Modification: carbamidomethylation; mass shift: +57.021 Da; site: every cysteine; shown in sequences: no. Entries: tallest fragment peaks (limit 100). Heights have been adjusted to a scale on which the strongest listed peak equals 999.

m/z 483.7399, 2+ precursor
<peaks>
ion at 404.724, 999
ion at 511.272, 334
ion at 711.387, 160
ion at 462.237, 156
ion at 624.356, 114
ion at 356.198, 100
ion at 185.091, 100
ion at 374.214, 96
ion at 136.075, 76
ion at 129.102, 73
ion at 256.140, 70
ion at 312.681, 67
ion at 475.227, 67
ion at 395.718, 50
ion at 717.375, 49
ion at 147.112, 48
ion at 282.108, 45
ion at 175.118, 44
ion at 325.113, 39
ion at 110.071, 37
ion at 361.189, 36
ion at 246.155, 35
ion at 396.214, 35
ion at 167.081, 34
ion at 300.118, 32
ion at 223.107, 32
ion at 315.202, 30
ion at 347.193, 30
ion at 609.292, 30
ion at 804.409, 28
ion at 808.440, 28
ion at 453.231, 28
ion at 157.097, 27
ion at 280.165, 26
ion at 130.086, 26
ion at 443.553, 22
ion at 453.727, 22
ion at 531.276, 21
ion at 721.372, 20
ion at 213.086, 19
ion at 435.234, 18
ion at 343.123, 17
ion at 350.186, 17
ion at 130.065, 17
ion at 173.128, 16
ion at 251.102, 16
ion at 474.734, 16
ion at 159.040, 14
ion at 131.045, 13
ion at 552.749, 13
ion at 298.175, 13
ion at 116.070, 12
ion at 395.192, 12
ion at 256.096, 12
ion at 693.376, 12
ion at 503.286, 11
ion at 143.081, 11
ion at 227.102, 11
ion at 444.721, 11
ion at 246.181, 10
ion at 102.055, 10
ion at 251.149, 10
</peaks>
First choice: [Carbamyl]-DPSIHQAR
Est. probability: 99%
Formula: C39H63N15O14
Calculated monoisotopic mass: 965.4679 Da
Error: -2.7 ppm
Intensity explained: 73%
Protein: Tetratricopeptide repeat protein 1 (TTC1, Q99614)
Residues: 219-226
Observed mass: 965.465 Da
Peak assignments: H immonium at 110.071, a1+ at 131.045, int. PS-CO at 157.097, b1+ at 159.040, int. PS-H2O at 167.081, y1+ at 175.118, int. PS at 185.091, y2+ at 246.155, int. IH at 251.149, y4++ at 256.140, int. PSI-H2O at 280.165, int. PSI at 298.175, y5++ at 312.681, b3-H2O+ at 325.113, b3+ at 343.123, y6-H2O++ at 347.193, y6++ at 356.198, y3+ at 374.214, y7-H2O++ at 395.718, y7-NH3++ at 396.214, y7++ at 404.724, int. PSIH at 435.234, prec-H2O++ at 474.734, prec-NH3++ at 475.227, y4+ at 511.272, y5+ at 624.356, y6-H2O+ at 693.376, y6+ at 711.387, y7+ at 808.440

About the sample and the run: The material is from Homo sapiens. Sample conditions: material: cell line; strain: 59M. The sample was digested using trypsin. Note that fragmentation was by HCD.